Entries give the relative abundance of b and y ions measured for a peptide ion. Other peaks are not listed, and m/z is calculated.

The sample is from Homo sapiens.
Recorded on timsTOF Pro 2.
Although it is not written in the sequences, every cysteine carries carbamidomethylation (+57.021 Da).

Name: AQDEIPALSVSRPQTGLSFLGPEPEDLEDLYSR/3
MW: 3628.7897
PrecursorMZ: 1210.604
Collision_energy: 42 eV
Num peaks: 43
262.151 18 y2
315.130 33 b3
425.214 6 y3
444.173 36 b4
538.298 19 y4
557.257 100 b5
618.791 12 y10 2+
654.309 10 b6
725.346 23 b7
731.838 19 y12 2+
746.891 13 b14 2+
760.349 16 y13 2+
782.368 12 y6
816.891 13 y14 2+
838.430 16 b8
890.425 19 y15 2+
895.452 13 y7
925.463 9 b9
925.984 13 b18 2+
933.941 17 y16 2+
990.483 16 y17 2+
999.518 13 b19 2+
1010.479 17 y8
1024.531 10 b10
1056.060 29 b20 2+
1069.518 14 y19 2+
1084.571 12 b21 2+
1111.563 2 b11
1182.074 18 y21 2+
1197.619 11 b23 2+
1236.574 13 y10
1260.124 10 y22 2+
1267.664 14 b12
1303.640 16 y23 2+
1353.174 12 y24 2+
1396.691 15 y25 2+
1453.233 5 y26 2+
1462.670 11 y12
1489.243 14 b28 2+
1519.691 8 y13
1537.277 18 y28 2+
1593.823 16 b15
1632.775 5 y14

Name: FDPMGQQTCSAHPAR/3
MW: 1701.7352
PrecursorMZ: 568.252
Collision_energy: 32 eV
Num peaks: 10
246.156 75 y2
343.209 58 y3
399.687 100 y7 2+
450.211 87 y8 2+
606.781 56 y11 2+
778.341 81 y14 2+
899.415 51 y8
1027.474 21 y9
1155.532 9 y10
1212.554 41 y11

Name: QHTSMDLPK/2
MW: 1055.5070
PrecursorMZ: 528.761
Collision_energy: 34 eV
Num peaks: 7
244.166 87 y2
266.125 13 b2
357.250 63 y3
454.204 46 b4
603.317 100 y5
690.349 68 y6
791.397 41 y7

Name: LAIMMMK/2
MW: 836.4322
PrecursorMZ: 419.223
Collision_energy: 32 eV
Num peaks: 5
278.153 100 y2
409.194 40 y3
540.234 72 y4
653.318 38 y5
724.355 36 y6

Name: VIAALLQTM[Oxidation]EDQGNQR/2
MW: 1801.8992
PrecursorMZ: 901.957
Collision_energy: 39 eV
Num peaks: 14
213.160 100 b2
284.197 45 b3
355.234 60 b4
468.318 45 b5
581.402 79 b6
602.300 82 y5
709.461 50 b7
846.370 34 y7
957.544 44 b9
993.405 21 y8
1094.453 59 y9
1222.512 45 y10
1335.596 53 y11
1448.680 63 y12

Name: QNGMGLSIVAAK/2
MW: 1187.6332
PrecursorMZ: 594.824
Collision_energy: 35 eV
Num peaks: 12
218.150 45 y2
289.187 69 y3
300.130 51 b3
388.255 94 y4
431.171 50 b4
588.372 44 y6
688.308 22 b7
701.456 44 y7
758.477 100 y8
889.518 50 y9
946.539 60 y10
1060.582 44 y11

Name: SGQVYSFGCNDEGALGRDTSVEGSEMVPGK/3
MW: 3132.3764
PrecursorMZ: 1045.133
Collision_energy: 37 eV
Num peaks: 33
273.119 54 b3
301.187 79 y3
372.188 69 b4
400.255 71 y4
531.296 59 y5
535.251 60 b5
622.283 40 b6
746.359 37 y14 2+
747.371 62 y7
769.352 23 b7
774.870 100 y15 2+
804.392 56 y8
826.373 43 b8
831.412 56 y16 2+
866.930 65 y17 2+
895.441 70 y18 2+
933.435 20 y9
1017.476 76 y20 2+
1032.503 23 y10
1074.497 8 y21 2+
1100.447 55 b10
1100.982 43 b21 2+
1154.513 80 y22 2+
1183.023 97 y23 2+
1220.583 63 y12
1256.558 73 y24 2+
1300.074 70 y25 2+
1302.051 56 b25 2+
1335.610 8 y13
1381.605 29 y26 2+
1417.106 42 b27 2+
1472.575 27 b14
1585.659 10 b15

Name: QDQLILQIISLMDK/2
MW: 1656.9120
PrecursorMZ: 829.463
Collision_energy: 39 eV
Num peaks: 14
372.151 63 b3
485.235 73 b4
593.296 75 y5
598.320 56 b5
706.380 68 y6
711.404 31 b6
819.464 43 y7
839.462 58 b7
947.523 53 y8
952.546 52 b8
1060.607 100 y9
1173.691 19 y10
1286.775 30 y11
1529.861 32 y13